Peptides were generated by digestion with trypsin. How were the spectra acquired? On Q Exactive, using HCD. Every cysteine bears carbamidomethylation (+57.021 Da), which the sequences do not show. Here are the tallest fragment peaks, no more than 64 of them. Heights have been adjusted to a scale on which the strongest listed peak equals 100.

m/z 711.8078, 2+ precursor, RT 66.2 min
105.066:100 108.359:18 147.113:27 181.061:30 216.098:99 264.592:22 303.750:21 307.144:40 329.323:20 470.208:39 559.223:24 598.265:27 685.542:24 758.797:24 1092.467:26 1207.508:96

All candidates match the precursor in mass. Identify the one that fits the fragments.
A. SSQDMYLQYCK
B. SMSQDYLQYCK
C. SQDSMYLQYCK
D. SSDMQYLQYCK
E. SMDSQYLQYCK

Option: C; peptide: SQDSMYLQYCK. Ion types: b and y; matched: 4 for A, 4 for B, 6 for C, 4 for D and 4 for E.

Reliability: 99%
Matched peaks: y1 at 147.113, b2 at 216.098, y2 at 307.144, y3 at 470.208, y4 at 598.265, y9 at 1207.508